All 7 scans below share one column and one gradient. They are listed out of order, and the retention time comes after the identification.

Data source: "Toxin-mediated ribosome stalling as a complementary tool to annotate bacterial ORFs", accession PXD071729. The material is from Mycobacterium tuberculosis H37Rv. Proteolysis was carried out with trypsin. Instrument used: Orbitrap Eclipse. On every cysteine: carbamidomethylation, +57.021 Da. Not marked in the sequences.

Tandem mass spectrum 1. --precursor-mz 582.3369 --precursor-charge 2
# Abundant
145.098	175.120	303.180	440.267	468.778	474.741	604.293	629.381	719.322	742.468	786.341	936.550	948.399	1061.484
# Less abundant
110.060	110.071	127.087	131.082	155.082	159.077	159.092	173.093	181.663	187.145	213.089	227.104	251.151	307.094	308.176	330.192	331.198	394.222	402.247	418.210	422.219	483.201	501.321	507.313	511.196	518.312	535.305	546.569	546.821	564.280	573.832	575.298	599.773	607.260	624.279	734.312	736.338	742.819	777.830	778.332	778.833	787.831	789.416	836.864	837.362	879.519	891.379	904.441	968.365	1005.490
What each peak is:
- Imm-H, 110.071
- y_1, 175.120
- internal GHI, 308.176
- a_5, 394.222
- y_3, 402.247
- b_5, 422.219
- y_7 2+, 440.267
- y_8 2+, 468.778
- y_4, 501.321
- a_6, 507.313
- y_9 2+, 518.312
- b_6, 535.305
- y_10 2+, 546.821
- parent-NH3 2+, 573.832
- y_5, 629.381
- y_6, 742.468
- y_7, 879.519
- y_8, 936.550
Likeliest peptide: AGVGHIQVLNR
ID confidence: almost certain
Likely also present: ATSGDNHLGGDDWDQR/3 at m/z 581.92, with b_2 173.093, y_2 303.180, y_3 418.210, y_4 604.293, y_5 719.322, y_8 948.399, y_9 1061.484
tR = 53.0 min

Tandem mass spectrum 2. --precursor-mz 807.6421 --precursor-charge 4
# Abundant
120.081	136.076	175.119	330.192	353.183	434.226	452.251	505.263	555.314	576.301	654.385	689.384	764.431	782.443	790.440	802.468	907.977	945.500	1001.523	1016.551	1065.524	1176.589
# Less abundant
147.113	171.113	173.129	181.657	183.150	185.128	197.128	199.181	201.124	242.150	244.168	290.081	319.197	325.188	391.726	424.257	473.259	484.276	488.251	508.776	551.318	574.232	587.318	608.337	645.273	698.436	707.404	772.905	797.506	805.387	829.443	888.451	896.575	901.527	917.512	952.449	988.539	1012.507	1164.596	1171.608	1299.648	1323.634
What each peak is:
- Imm-Y, 136.076
- y_1, 147.113
- a_2, 171.113
- internal IA, 185.128
- y_2-NH3, 201.124
- internal AAV, 242.150
- internal CE, 290.081
- y_3, 319.197
- y_4, 434.226
- b_5, 484.276
- y_5, 505.263
- y_10 2+, 508.776
- b_6, 555.314
- y_6, 576.301
- b_7, 654.385
- y_7, 689.384
- b_8-H2O, 707.404
- b_9-H2O, 764.431
- b_9, 782.443
- y_8, 802.468
- y_9, 901.527
- a_10, 917.512
- b_10, 945.500
- b_11, 1016.551
- y_11, 1176.589
- y_12, 1323.634
Likeliest peptide: TPTIAAVAGYALGGGCELAMM[Oxidation]CDVLIAADTAK
ID confidence: highly likely
Alternative assignments: TPTIAAVAGYALGGGCELAM[Oxidation]MCDVLIAADTAK (less likely)
The doubt is over which residue is modified.
tR = 118.0 min

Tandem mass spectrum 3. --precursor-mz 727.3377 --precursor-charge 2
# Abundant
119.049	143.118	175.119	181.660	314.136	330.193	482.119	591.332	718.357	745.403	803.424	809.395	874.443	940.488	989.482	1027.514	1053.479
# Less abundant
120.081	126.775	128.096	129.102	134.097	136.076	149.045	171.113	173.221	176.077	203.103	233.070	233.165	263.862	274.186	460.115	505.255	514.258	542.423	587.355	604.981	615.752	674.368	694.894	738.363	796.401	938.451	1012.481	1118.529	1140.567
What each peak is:
- a_2, 143.118
- b_2, 171.113
- y_1, 175.119
- y_2, 274.186
- y_5, 591.332
- y_6-CH4SO, 674.368
- y_6, 738.363
- y_7-CH4SO, 745.403
- y_7, 809.395
- y_8-CH4SO, 874.443
- y_8, 938.451
- y_9, 1053.479
Likeliest peptide: GLTEDEAM[Oxidation]AM[Oxidation]VVR
ID confidence: almost certain
Likely also present: SPELSHTDGLIER/2 at m/z 727.37, with b_3 314.136, y_5 587.355, y_7 803.424, y_8 940.488, y_9 1027.514
tR = 56.0 min

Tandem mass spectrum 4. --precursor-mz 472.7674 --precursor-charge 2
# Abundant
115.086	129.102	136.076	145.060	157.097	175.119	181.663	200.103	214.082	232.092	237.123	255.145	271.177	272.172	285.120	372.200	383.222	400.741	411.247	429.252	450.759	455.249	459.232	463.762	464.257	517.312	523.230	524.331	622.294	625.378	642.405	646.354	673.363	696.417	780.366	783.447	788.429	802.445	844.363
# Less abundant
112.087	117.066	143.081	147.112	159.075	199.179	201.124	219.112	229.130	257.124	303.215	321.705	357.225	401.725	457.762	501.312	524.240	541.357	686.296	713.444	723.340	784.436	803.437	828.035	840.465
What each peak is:
- Imm-R-NH3, 112.087
- a_2, 117.066
- b_2, 145.060
- internal SA, 159.075
- y_1, 175.119
- b_3-H2O, 214.082
- b_3, 232.092
- y_2-NH3, 255.145
- y_2, 272.172
- b_4-H2O, 285.120
- y_5 2+, 321.705
- y_6 2+, 357.225
- y_7 2+, 400.741
- y_3-NH3, 411.247
- y_8 2+, 429.252
- parent-H2O 2+, 463.762
- parent-NH3 2+, 464.257
- y_4-NH3, 524.331
- y_4, 541.357
- y_5-NH3, 625.378
- y_5, 642.405
- b_7, 673.363
- y_6-NH3, 696.417
- y_6, 713.444
- y_7-NH3, 783.447
- y_8-NH3, 840.465
Likeliest peptide: SGSATLRPR
ID confidence: almost certain
Likely also present: AAGVEVDRK/2 at m/z 472.76, with b_2 143.081, y_1 147.112, b_3 200.103, y_2 303.215, y_4 517.312, y_5 646.354, y_7 802.445
tR = 22.1 min

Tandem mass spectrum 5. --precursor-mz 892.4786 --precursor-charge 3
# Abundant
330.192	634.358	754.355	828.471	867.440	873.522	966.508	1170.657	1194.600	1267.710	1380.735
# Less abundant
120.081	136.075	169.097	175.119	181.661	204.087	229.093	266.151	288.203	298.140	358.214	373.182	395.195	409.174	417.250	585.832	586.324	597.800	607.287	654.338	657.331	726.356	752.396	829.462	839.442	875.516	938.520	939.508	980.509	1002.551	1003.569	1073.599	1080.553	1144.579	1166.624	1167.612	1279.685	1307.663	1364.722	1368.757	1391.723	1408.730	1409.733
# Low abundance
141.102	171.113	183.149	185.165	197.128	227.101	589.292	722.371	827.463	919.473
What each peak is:
- Imm-F, 120.081
- Imm-Y, 136.075
- internal PA-CO, 141.102
- internal PA, 169.097
- y_1, 175.119
- internal EP, 227.101
- internal NN, 229.093
- internal PPA, 266.151
- y_2, 288.203
- internal PAE, 298.140
- internal PFL, 358.214
- b_3, 373.182
- internal PPAE, 395.195
- y_3, 417.250
- y_10 2+, 585.832
- internal PFLVE, 586.324
- b_10-NH3 2+, 589.292
- b_10 2+, 597.800
- b_5, 607.287
- y_11 2+, 634.358
- b_11 2+, 654.338
- a_6, 726.356
- b_6, 754.355
- a_7, 839.442
- b_7, 867.440
- y_7, 873.522
- b_8, 966.508
- y_9, 1073.599
- b_9, 1080.553
- y_10, 1170.657
- b_10, 1194.600
- y_11, 1267.710
- a_11, 1279.685
- b_11, 1307.663
- y_12, 1368.757
- a_12, 1380.735
- b_12, 1408.730
- b_12 isotope, 1409.733
Likeliest peptide: TRDYAFIVNNLTPPAEPFLVELR
ID confidence: almost certain
tR = 116.4 min

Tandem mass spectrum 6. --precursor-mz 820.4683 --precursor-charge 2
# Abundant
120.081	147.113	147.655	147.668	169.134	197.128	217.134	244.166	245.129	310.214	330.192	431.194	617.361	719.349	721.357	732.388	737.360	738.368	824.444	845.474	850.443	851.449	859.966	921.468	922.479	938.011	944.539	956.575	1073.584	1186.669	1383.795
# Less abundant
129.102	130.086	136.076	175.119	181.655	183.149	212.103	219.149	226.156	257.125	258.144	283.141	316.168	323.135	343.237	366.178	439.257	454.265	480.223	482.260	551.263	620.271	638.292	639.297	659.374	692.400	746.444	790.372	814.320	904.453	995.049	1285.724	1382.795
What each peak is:
- y_1, 175.119
- b_3, 258.144
- internal LPV, 310.214
- internal PVIE, 439.257
- b_5, 454.265
- y_5, 617.361
- y_6, 732.388
- y_7, 845.474
- y_8, 944.539
- y_9, 1073.584
- y_10, 1186.669
- y_11, 1285.724
- y_12, 1382.795
- y_12 isotope, 1383.795
Likeliest peptide: SGLPVIEVLDTELVR
ID confidence: almost certain
Likely also present: LDHNASVLAPFADFDQVMAAVPK/3 at m/z 819.42, with y_1 147.113, y_2 244.166, b_3 366.178, b_4 480.223, b_6 638.292, b_7 737.360, b_8 850.443
tR = 117.8 min

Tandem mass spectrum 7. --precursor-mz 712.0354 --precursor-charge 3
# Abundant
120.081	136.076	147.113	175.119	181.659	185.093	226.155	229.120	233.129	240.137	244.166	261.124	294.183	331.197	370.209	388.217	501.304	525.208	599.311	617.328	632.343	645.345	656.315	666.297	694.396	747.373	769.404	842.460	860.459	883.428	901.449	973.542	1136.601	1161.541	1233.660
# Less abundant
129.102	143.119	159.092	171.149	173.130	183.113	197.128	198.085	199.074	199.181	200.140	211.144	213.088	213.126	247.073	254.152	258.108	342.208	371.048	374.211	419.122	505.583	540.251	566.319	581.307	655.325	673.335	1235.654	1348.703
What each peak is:
- y_1-H2O, 129.102
- Imm-Y, 136.076
- y_1, 147.113
- Imm-W, 159.092
- internal SP, 185.093
- b_2-H2O, 198.085
- b_2-NH3, 199.074
- internal DP, 213.088
- y_2-H2O, 226.155
- internal LD, 229.120
- internal PY-CO, 233.129
- y_2, 244.166
- internal DM, 247.073
- internal PY, 261.124
- y_3, 331.197
- y_4-H2O, 370.209
- internal PYL, 374.211
- y_4, 388.217
- y_5, 501.304
- y_11 2+, 617.328
- y_6, 632.343
- b_6-H2O, 655.325
- b_6-NH3, 656.315
- b_6, 673.335
- y_7, 747.373
- y_8-H2O, 842.460
- y_8, 860.459
- b_8-H2O, 883.428
- b_8, 901.449
- y_9, 973.542
- y_10, 1136.601
- b_10, 1161.541
- y_11, 1233.660
- y_12, 1348.703
Likeliest peptide: QSWTGILDPYLLDMIGSPK
ID confidence: almost certain
tR = 122.3 min